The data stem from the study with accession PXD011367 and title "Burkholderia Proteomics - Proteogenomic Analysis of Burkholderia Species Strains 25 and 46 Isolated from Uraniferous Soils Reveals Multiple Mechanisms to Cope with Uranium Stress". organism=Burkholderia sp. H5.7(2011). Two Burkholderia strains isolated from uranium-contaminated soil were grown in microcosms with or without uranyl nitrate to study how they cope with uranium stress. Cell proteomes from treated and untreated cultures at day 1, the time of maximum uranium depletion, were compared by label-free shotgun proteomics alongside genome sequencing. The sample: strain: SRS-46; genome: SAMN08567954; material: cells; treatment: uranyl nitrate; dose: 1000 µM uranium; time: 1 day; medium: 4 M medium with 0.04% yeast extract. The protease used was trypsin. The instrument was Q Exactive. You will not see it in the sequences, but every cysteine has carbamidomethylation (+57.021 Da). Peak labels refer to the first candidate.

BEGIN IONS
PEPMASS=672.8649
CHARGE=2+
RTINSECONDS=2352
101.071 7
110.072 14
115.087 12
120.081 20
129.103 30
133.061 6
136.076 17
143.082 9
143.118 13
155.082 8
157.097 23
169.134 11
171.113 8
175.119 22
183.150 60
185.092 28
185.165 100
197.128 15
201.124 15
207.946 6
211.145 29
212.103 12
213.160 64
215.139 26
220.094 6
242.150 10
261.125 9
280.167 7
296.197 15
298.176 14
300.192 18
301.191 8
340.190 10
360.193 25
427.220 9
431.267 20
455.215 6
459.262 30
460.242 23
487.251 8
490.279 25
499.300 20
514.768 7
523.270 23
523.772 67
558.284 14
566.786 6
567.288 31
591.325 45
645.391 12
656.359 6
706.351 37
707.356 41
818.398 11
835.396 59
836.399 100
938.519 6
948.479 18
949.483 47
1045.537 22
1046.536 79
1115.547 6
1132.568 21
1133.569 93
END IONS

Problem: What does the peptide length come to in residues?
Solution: The peptide has 12 residues.

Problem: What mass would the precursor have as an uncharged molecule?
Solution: The calculation (m/z − 1.00728) × 2 returns 1343.715 Da.

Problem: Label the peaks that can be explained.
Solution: 175.119 (y1) | 490.279 (y4) | 591.325 (y5) | 706.351 (y6) | 835.396 (y7) | 948.479 (y8) | 1045.537 (y9) | 523.270 (y9^2+) | 1132.568 (y10) | 566.786 (y10^2+) | 213.160 (b2) | 300.192 (b3) | 1115.547 (y10-17) | 185.165 (a2) | 280.167 (int. ISP-18) | 298.176 (int. ISP) | 340.190 (int. PIE) | 427.220 (int. SPIE) | 455.215 (int. PIED) | 120.081 (imm F)

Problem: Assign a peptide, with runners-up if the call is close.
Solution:
  VISPIEDTPAFR (prob. 99%)